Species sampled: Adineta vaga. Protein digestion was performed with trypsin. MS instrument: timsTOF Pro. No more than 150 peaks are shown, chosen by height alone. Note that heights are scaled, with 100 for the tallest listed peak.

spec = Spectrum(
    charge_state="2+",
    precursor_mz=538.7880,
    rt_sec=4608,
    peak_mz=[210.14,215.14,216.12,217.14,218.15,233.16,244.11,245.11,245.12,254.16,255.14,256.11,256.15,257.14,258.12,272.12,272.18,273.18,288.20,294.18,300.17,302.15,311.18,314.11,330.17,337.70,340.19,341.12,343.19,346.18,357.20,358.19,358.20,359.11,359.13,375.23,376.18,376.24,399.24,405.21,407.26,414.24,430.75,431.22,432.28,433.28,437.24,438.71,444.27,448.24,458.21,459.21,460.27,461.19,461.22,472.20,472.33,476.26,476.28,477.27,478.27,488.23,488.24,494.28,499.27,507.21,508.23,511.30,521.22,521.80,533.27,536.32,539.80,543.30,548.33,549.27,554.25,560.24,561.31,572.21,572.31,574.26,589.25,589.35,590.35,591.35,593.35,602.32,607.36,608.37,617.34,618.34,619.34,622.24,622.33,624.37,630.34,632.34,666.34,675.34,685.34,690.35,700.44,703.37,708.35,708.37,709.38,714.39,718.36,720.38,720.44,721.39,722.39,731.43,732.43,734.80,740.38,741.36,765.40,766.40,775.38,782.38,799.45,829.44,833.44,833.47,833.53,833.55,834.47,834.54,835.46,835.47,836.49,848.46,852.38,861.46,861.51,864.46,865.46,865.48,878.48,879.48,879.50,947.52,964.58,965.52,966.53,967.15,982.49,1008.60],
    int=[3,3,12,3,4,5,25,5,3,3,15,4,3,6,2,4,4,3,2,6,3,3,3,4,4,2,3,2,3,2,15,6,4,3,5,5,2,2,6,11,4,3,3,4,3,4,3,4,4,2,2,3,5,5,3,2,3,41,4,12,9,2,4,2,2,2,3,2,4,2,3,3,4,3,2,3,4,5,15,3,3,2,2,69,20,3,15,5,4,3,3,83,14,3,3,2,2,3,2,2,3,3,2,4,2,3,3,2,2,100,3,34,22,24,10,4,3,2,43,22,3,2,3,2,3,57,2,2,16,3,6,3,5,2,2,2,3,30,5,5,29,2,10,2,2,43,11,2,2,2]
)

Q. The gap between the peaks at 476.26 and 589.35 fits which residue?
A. Observed difference: 113.09. Matching residue: leucine or isoleucine (L/I). Residue mass: 113.08.

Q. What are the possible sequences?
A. GWIMIGFPR
Match confidence: good, 95%

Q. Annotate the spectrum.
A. 216.12 [a2]; 244.11 [b2]; 245.11 [b2 13C]; 254.16 [y2-H2O]; 255.14 [y2-NH3]; 272.18 [y2]; 302.15 [internal GFP]; 357.20 [b3]; 358.20 [b3 13C]; 476.26 [y4]; 477.27 [y4 13C]; 488.23 [b4]; 572.31 [y5-NH3]; 589.35 [y5]; 590.35 [y5 13C]; 703.37 [y6-NH3]; 720.38 [y6]; 721.39 [y6 13C]; 722.39 [y6 13C2]; 833.47 [y7]; 834.47 [y7 13C]; 835.47 [y7 13C2]

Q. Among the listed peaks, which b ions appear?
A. b2, b3 and b4.